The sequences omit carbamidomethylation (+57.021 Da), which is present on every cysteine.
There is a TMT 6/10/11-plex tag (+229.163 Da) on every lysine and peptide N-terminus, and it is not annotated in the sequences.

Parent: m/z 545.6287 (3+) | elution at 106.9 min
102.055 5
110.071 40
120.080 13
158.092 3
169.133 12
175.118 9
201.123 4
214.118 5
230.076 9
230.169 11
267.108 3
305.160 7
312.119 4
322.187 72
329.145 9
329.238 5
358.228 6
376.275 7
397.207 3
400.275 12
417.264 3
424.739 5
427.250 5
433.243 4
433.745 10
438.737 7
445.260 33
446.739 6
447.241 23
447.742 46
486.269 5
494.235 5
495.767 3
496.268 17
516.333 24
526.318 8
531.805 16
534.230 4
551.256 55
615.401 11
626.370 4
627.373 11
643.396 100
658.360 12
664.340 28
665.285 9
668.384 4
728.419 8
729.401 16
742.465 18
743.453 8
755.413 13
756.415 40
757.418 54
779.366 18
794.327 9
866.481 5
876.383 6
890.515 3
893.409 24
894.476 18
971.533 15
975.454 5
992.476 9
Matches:
* GASVVVNDLGGDFR | 99%
Chemical formula: C68[13C]4H116N19[15N]O23; Theoretical neutral mass: 1633.8627 Da; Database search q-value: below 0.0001; From protein: Ketoreductase domain-containing protein (HSD17B4, A0ABI7YHU8); Protein's organism: Felis catus; Order taken from the database: G1-A2, G11-D12
Peaks accounted for: [(175.118, "y1"), (322.187, "y2"), (494.235, "y4"), (551.256, "y5"), (664.340, "y6"), (779.366, "y7"), (893.409, "y8"), (992.476, "y9"), (358.228, "b2"), (445.260, "b3"), (643.396, "b5"), (742.465, "b6"), (971.533, "b8"), (158.092, "y1-17"), (305.160, "y2-17"), (534.230, "y5-17"), (876.383, "y8-17"), (975.454, "y9-17"), (427.250, "b3-18"), (526.318, "b4-18"), (417.264, "a3"), (615.401, "a5"), (214.118, "VN internal"), (230.076, "ND internal"), (329.145, "VND internal"), (120.080, "imm F"), (230.169, "tag ion")]

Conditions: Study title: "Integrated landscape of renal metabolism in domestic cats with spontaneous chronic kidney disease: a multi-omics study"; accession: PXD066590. The sample analysed here came from Felis catus. The proteins had been digested by trypsin. The data come from Orbitrap Fusion Lumos.